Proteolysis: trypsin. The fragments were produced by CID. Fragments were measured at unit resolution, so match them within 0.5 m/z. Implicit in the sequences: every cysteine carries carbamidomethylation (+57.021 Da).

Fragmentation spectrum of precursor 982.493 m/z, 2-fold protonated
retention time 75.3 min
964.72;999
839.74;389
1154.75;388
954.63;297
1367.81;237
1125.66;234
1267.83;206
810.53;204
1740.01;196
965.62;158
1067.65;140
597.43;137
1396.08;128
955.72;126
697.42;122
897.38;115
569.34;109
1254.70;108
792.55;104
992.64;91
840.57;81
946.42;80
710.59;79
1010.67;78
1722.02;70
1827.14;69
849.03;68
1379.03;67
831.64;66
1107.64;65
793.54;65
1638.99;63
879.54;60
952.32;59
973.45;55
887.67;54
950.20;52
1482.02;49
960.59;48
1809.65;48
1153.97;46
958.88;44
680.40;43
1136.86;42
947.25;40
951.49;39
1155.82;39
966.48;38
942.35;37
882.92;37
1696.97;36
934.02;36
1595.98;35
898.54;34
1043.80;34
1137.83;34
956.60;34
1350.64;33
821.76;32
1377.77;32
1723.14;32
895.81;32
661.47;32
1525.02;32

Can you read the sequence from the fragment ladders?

The precursor ion (m/z 982.493, charge 2+) has a neutral mass of 1962.971 Da.

y ions read from the C-terminal end; the starting point is water plus a proton (19.018):
y(n) 597.43: +578.41 = a gap (residues unknown)
y(n) 710.59: +113.16 = L/I
y(n) 839.74: +129.15 = E
y(n) 954.63: +114.89 = D
y(n) 1067.65: +113.02 = L/I
y(n) 1154.75: +87.10 = S
y(n) 1267.83: +113.08 = L/I
y(n) 1396.08: +128.25 = K/Q
y(n) 1525.02: +128.94 = E
y(n) 1638.99: +113.97 = N
y(n) 1740.01: +101.02 = T
y(n) 1827.14: +87.13 = S
From the final y ion to the whole peptide (MH+): 136.84 = H

b ions in order from the N-terminus, measured from a proton (1.007):
b(n) 569.34: +568.33 = a gap (residues unknown)
b(n) 697.42: +128.08 = K/Q
b(n) 810.53: +113.11 = L/I
b(n) 1010.67: +200.14 = perhaps A + E, or L/I + S, or T + V (order unknown)
b(n) 1125.66: +114.99 = D
b(n) 1254.70: +129.04 = E
b(n) 1367.81: +113.11 = L/I
b(n) 1595.98: +228.17 = perhaps D + L/I, or E + V, or M + P, or N + N (order unknown)
b(n) 1696.97: +100.99 = T
Last b -> MH+ - H2O (whole peptide): 249.00 = a gap (residues unknown)

So far the sequence reads HSTNE(K/Q)LSLDEL[228.17 Da]T[249.00 Da], with masses in place of the unread parts. L is written for L/I.

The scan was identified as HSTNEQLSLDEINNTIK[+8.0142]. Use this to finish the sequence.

228.17 Da is NN, whose residues add up to 228.086.
249.00 Da is IK[+8.0142], whose residues add up to 249.193.
Its calculated mass is 1962.974 Da, and the precursor gives 1962.971.

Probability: 99%
Marked peaks: 597.43 y5+, 710.59 y6+, 839.74 y7+, 954.63 y8+, 1067.65 y9+, 1154.75 y10+, 1267.83 y11+, 1396.08 y12+, 1525.02 y13+, 1638.99 y14+, 1740.01 y15+, 1827.14 y16+, 569.34 b5+, 697.42 b6+, 810.53 b7+, 1010.67 b9+, 1125.66 b10+, 1254.70 b11+, 1367.81 b12+, 1595.98 b14+, 1696.97 b15+, 1136.86 y10-H2O+, 1722.02 y15-H2O+, 680.40 b6-NH3+, 792.55 b7-H2O+, 879.54 b8-H2O+, 992.64 b9-H2O+, 1107.64 b10-H2O+, 840.57 y7+ isotope, 955.72 y8+ isotope, 1137.83 y10-H2O+ isotope, 1155.82 y10+ isotope, 1723.14 y15-H2O+ isotope